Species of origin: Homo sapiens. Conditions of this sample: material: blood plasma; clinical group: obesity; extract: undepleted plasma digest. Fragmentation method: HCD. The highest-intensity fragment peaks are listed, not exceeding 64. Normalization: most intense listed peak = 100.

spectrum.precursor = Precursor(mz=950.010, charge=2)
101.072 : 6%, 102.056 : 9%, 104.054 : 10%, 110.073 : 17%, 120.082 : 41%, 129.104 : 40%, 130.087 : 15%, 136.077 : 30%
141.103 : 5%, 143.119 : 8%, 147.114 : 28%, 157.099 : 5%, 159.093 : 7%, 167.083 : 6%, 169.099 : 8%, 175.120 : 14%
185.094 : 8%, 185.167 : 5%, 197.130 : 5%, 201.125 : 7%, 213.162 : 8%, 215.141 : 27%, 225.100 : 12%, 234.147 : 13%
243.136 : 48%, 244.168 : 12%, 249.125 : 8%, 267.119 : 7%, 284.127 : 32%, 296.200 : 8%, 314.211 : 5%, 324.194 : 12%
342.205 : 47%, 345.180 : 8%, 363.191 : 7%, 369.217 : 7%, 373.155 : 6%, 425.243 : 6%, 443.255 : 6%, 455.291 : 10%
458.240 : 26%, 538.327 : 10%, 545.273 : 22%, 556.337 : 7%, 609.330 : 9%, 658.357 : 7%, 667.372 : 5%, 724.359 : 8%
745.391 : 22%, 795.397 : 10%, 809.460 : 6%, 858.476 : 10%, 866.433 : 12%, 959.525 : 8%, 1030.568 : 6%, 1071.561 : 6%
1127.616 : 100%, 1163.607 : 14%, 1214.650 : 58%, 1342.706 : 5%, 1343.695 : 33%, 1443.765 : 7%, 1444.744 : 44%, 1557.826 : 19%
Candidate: EIVLTQ(deam)SPATLSLSPGER - 99%
Modifications: deamidation on Q6
Matched intensity: 63%
Observed mass: 1898.005 Da
Order not fixed by the main ion series: E1-I2, P15-E17
Assigned peaks:
y1	175.120
y4	458.240
y5	545.273
y6	658.357
y7	745.391
y8	858.476
y9	959.525
y10	1030.568
y11	1127.616
y12	1214.650
y13	1343.695
y14	1444.744
y15	1557.826
b2	243.136
b3	342.205
b4	455.291
b5	556.337
b3-H2O	324.194
b5-H2O	538.327
b6-H2O	667.372
a1	102.056
a2	215.141
a3	314.211
internal PA-CO	141.103
internal SP-CO	157.099
internal SP-H2O	167.083
internal PA	169.099
internal SP	185.094
internal IV-CO	185.167
internal LS	201.125
internal IV	213.162
internal PGE	284.127
internal VLTQ(deam)	443.255